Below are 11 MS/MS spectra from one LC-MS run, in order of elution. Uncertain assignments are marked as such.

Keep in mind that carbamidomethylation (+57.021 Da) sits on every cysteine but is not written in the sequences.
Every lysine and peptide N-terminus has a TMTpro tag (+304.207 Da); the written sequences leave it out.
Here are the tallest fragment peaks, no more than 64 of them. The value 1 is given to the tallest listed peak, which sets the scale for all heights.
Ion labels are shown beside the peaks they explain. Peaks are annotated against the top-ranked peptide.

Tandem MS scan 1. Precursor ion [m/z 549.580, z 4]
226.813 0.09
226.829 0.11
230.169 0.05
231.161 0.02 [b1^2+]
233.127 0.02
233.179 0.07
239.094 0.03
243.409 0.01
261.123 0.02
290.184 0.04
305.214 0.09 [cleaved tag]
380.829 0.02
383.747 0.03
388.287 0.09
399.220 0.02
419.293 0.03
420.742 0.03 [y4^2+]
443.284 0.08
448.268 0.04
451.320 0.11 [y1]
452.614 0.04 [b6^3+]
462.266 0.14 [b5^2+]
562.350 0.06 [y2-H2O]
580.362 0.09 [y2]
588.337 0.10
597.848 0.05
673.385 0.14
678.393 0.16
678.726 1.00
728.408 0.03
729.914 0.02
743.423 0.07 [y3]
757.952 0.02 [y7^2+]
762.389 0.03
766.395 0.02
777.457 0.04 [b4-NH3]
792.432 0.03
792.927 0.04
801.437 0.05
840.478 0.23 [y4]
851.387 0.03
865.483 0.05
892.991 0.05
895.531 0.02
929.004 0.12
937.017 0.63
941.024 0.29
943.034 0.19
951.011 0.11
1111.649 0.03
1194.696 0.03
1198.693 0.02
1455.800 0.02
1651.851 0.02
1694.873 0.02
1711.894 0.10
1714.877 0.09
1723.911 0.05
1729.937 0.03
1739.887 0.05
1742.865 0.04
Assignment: RYGIEKPYEK
Posterior probability: 99%
Elemental formula: C83[13C]21H166N18[15N]6O26; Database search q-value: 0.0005; Observed mass: 2194.291 Da

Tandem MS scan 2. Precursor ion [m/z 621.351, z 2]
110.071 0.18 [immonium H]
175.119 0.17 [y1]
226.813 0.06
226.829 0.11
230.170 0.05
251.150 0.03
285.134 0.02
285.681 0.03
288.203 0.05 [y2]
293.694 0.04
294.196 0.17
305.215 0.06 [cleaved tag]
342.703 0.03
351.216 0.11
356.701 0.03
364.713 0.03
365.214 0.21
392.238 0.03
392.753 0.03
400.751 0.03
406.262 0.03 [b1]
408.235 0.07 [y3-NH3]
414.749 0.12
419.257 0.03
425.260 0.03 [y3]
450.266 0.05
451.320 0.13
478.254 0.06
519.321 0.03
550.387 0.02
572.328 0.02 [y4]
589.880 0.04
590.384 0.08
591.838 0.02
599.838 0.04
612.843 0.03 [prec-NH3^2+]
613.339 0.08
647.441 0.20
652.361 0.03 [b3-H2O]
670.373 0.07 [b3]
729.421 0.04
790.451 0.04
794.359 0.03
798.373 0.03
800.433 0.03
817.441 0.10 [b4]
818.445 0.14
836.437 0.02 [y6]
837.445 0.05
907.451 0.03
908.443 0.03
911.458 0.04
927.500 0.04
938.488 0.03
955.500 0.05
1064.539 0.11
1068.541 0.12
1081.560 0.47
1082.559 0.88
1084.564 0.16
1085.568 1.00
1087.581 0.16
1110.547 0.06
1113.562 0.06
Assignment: TYTFHLR
Posterior probability: 90%
Elemental formula: C52[13C]7H89N13[15N]2O14; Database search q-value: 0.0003; Observed mass: 1240.687 Da

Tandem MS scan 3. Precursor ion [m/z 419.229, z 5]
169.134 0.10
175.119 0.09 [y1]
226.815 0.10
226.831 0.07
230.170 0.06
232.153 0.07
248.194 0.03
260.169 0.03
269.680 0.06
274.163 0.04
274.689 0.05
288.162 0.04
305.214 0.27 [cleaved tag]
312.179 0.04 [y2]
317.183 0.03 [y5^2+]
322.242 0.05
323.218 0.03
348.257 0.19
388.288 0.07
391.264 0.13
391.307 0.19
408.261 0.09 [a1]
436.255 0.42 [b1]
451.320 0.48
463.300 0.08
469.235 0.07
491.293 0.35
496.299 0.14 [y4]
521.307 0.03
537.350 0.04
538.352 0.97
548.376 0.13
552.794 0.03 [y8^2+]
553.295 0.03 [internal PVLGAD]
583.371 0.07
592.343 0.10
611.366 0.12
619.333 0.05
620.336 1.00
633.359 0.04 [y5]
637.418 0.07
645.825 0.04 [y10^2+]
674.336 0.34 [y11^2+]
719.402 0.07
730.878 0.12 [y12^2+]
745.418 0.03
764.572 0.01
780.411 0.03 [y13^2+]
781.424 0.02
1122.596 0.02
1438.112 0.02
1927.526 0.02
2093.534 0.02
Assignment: MPVLGADREWHAIHR
Posterior probability: 99%
Elemental formula: C87[13C]7H147N27[15N]2O23S; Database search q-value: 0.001; Observed mass: 2091.109 Da

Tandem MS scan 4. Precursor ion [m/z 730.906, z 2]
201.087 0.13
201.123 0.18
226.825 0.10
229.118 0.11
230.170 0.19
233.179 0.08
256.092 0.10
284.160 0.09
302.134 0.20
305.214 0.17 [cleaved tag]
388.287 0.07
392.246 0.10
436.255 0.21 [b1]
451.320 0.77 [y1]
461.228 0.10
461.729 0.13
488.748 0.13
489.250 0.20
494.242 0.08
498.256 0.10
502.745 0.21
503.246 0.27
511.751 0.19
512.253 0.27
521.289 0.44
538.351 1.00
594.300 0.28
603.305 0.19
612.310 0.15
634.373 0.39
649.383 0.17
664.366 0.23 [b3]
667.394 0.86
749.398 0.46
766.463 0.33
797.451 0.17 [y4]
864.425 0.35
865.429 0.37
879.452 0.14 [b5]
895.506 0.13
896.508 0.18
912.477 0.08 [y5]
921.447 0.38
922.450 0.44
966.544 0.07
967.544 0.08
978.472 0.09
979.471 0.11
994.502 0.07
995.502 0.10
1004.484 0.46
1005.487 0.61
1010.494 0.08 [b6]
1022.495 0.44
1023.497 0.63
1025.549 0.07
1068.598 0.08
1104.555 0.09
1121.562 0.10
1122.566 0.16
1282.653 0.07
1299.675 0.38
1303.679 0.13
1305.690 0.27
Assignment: MLDTNMK
Posterior probability: 90%
Elemental formula: C50[13C]14H111N11[15N]4O18S2; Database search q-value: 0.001; Observed mass: 1459.797 Da

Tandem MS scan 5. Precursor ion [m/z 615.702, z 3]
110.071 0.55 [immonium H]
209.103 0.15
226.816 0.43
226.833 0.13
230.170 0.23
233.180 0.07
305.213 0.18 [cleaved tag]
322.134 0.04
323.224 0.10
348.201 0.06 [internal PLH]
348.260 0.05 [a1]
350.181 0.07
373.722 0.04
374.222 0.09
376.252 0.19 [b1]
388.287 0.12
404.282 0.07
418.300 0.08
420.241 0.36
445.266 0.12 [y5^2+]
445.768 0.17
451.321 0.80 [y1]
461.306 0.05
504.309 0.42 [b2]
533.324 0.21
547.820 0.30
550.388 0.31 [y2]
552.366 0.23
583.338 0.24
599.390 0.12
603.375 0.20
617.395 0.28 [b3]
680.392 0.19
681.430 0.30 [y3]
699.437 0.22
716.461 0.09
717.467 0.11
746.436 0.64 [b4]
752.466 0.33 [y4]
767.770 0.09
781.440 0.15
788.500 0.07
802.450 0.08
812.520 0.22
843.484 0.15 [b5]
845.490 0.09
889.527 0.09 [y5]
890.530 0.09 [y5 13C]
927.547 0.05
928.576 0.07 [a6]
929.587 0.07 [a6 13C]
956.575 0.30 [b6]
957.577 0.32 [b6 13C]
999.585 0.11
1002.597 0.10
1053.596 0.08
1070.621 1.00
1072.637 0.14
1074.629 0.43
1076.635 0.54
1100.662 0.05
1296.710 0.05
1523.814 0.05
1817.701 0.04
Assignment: AQIEPLHAMVK
Posterior probability: 99%
Elemental formula: C71[13C]14H143N17[15N]4O21S; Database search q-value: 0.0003; Observed mass: 1844.084 Da

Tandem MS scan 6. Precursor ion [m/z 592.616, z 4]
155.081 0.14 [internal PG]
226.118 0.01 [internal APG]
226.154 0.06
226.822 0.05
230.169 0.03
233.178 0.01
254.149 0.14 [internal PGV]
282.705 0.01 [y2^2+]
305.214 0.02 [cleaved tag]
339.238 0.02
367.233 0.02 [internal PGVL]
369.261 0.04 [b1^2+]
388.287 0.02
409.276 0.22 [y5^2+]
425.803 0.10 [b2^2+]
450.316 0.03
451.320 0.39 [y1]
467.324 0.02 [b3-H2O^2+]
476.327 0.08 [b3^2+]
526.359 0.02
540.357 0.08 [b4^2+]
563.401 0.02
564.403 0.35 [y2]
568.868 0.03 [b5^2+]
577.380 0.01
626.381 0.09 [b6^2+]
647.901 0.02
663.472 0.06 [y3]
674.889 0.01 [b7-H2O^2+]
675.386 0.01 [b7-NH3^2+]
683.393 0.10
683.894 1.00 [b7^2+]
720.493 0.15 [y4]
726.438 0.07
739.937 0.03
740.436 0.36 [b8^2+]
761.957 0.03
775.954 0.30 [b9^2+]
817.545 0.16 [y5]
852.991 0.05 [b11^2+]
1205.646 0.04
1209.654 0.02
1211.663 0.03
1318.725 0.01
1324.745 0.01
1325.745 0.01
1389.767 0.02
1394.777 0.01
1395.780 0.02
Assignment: KITQGDDLAPGVLK
Posterior probability: 99%
Elemental formula: C88[13C]21H186N20[15N]6O30; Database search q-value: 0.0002; Observed mass: 2366.435 Da

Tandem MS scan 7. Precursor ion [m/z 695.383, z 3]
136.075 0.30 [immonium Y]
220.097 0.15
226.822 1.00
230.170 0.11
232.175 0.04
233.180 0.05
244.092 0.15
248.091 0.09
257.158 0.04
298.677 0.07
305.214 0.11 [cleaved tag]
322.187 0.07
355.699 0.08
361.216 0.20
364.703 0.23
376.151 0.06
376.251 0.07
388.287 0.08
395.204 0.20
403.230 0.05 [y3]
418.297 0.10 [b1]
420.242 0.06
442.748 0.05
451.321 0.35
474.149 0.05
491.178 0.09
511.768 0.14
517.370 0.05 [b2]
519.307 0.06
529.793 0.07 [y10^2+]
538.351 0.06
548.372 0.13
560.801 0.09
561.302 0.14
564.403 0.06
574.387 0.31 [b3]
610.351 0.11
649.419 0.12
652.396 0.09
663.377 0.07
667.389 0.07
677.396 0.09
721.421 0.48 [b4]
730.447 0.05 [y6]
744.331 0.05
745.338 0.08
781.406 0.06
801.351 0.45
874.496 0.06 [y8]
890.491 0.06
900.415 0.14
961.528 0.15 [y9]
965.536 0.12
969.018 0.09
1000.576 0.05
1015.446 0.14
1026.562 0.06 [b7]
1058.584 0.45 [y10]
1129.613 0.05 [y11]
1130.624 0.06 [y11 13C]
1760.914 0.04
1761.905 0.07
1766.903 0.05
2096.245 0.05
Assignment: IVGM[+15.9949]YAAPSGSTLLIDR
Posterior probability: 99%
Elemental formula: C86[13C]7H155N21[15N]2O28S; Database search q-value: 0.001; Observed mass: 2083.127 Da

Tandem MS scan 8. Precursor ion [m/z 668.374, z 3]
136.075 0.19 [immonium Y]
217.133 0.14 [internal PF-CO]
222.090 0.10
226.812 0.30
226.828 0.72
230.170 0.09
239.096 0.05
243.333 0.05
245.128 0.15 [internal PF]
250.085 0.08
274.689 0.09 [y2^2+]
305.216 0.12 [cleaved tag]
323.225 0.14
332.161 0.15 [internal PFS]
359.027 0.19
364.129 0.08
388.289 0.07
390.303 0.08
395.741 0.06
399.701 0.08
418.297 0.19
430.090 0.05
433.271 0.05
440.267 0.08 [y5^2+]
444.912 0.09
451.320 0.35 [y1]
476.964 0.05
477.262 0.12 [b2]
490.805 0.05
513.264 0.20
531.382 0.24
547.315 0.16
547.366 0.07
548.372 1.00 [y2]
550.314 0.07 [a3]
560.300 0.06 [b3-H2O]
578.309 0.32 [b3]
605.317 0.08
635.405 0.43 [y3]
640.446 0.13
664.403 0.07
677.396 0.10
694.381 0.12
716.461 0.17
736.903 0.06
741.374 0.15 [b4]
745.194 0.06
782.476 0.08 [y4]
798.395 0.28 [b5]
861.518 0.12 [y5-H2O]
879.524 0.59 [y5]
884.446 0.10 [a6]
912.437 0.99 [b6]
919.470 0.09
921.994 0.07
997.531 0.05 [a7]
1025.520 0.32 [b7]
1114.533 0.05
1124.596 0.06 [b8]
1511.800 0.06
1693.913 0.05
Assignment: GDTYGNLVPFSPK
Posterior probability: 99%
Elemental formula: C80[13C]14H145N17[15N]4O26; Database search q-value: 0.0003; Observed mass: 2002.100 Da

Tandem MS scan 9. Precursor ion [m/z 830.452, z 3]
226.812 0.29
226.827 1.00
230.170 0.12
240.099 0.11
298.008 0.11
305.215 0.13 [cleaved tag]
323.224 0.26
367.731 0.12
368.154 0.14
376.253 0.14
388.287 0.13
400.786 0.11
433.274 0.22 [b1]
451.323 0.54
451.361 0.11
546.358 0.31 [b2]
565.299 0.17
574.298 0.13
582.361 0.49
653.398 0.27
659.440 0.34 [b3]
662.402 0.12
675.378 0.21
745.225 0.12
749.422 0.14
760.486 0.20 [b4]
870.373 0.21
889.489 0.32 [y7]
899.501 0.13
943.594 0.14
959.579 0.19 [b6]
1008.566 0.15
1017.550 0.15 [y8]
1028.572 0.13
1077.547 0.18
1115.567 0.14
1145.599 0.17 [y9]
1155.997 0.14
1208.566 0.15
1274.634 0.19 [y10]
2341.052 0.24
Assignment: QLITAQQQEQQSLNWLTR
Posterior probability: 65%
Other candidates: QLLTAQQQEQQSLNWLTR - 35%
Observed mass: 2488.334 Da

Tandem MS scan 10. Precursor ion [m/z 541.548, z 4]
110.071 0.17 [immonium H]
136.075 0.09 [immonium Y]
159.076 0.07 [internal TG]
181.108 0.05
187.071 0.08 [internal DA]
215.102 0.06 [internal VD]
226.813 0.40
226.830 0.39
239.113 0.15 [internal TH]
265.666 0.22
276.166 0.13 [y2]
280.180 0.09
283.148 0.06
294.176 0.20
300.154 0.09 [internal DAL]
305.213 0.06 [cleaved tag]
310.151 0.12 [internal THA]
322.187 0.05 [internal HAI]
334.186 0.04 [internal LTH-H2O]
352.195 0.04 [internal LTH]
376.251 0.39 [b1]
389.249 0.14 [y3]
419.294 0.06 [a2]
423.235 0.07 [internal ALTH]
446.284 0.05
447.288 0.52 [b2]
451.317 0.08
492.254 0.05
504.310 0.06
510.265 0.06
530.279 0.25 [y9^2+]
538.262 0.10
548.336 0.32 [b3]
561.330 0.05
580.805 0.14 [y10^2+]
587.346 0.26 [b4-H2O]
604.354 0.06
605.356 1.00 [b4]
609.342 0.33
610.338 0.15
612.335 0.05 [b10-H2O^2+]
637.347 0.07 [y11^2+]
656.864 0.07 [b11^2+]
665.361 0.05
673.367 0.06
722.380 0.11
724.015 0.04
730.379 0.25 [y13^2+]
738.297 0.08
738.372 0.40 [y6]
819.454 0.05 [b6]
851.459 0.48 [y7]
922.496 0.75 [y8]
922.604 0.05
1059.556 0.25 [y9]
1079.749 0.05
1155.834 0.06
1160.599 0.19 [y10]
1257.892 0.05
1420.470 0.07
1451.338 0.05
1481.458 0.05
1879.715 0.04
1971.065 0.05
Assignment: AATGVDALTHAIEGYITR
Posterior probability: 99%
Elemental formula: C89[13C]7H156N24[15N]2O30; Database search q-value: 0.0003; Observed mass: 2162.163 Da

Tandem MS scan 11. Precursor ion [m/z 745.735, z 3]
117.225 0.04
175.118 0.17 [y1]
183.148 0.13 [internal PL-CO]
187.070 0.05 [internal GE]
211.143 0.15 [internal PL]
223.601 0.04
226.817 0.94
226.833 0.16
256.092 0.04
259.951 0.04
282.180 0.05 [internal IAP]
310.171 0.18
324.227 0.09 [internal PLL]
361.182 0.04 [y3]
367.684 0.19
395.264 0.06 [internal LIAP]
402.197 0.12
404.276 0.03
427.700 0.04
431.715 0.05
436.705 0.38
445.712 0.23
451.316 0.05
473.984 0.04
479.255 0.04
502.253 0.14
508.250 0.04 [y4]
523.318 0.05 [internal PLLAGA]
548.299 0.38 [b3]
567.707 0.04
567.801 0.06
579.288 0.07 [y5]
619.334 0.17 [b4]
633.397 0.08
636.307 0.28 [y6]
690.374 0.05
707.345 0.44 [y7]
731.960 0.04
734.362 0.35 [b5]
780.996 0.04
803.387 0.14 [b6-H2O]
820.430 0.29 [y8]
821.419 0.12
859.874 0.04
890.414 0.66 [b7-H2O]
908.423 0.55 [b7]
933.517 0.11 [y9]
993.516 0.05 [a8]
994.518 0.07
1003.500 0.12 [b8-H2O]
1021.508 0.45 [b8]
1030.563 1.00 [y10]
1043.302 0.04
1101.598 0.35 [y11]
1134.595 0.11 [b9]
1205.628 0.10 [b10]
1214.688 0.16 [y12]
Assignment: GGEADSSLIAPLLAGAFADR
Posterior probability: 99%
Elemental formula: C92[13C]7H160N24[15N]2O32; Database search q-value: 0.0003; Observed mass: 2234.183 Da

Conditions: Enzyme used for proteolysis: trypsin. Instrument: Orbitrap Fusion Lumos.